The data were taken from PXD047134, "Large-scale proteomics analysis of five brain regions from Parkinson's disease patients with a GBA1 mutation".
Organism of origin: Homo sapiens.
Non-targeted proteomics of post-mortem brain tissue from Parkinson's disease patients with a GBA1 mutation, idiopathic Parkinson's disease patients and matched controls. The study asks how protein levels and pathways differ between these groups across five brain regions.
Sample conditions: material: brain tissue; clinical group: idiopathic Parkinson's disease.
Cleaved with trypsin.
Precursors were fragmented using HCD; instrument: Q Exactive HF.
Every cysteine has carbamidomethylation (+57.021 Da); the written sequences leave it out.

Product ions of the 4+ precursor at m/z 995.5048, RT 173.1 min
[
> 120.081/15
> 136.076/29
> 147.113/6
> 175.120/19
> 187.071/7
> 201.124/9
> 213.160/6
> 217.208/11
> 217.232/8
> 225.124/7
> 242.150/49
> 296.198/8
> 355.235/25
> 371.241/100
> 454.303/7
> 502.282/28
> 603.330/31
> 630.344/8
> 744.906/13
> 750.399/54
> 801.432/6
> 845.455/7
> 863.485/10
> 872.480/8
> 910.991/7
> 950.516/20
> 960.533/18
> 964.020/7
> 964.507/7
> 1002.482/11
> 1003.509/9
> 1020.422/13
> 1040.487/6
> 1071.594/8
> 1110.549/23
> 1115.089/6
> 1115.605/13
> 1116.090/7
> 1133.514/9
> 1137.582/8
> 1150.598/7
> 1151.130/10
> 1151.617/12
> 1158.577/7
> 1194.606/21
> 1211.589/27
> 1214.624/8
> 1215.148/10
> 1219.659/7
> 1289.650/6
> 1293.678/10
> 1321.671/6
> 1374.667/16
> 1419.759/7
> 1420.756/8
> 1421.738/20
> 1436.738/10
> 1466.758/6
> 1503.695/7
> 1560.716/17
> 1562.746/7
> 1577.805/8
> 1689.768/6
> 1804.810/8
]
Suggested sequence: IQLVTSTPHELSISISNVALADEGEYTCSIFTMPVR - 99%
Chemical formula: C174H280N44O58S2 | Monoisotopic mass: 3977.9755 Da | Protein's organism: Homo sapiens | Residues whose order the peaks leave open: I1-Q2, T5-L11, S12-N17, A19-A21, P34-V35
Peak assignments: 175.120 [y1] | 371.241 [y3] | 502.282 [y4] | 603.330 [y5] | 750.399 [y6] | 863.485 [y7] | 950.516 [y8] | 1110.549 [y9] | 1211.589 [y10] | 1374.667 [y11] | 1503.695 [y12] | 1560.716 [y13] | 1689.768 [y14] | 1804.810 [y15] | 242.150 [b2] | 355.235 [b3] | 454.303 [b4] | 1219.659 [b11] | 910.991 [b17^2] | 960.533 [b18^2] | 225.124 [b2-NH3] | 744.906 [b14-H2O^2] | 187.071 [internal AD] | 201.124 [internal VT] | 213.160 [internal LV] | 120.081 [imm(F)] | 136.076 [imm(Y)]
Further peaks fit a co-eluting peptide: ITVVGVGAVGMACAISILMK/2 at m/z 995.55, with 147.113 [y1] | 1137.582 [y10] | 1194.606 [y11] | 1293.678 [y12] | 1421.738 [y14]